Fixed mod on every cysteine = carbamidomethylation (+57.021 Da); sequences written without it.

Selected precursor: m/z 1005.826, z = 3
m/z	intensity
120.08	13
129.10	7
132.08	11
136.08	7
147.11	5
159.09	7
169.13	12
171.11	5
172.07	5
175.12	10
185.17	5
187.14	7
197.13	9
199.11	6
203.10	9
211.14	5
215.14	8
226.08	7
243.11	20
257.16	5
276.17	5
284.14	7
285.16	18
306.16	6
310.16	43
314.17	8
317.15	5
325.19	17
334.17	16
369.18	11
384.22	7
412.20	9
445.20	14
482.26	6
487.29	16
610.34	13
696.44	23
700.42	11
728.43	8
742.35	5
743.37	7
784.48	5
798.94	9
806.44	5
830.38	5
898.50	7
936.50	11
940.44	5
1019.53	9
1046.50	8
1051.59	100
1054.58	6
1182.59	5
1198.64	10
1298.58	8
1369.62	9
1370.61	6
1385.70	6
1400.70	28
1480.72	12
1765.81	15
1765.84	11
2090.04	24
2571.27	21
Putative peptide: TTNQPVGDLPINPWLAYSAFHMNDVSK
How sure: 90%
Molecular formula: C136H203N35O41S
Calculated mass: 3014.4596 Da
Bond coverage: 9 of 26
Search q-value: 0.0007
Protein's organism: Trypanosoma brucei
Precursor neutral mass: 3014.456 Da
Order not shown by the fragments: P5-I11, P13-L15, Y17-F20, H21-S26
Peaks accounted for: y23 at 2571.27, b4 at 445.20, imm F at 120.08, y15 at 1765.84, y12 at 1369.62, b2 at 203.10, y11 at 1298.58, imm W at 159.09, imm Y at 136.08, y1-H2O at 129.10, y1 at 147.11, b3 at 317.15, y7 at 830.38, y16^2 at 940.44

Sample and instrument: Sample: Trypanosoma brucei. The sample: material: cells; time: bloodstream form. Proteins were subjected to digestion with trypsin. The instrument was Q Exactive. The software merged each recognised isotope cluster into one peak at charge 1.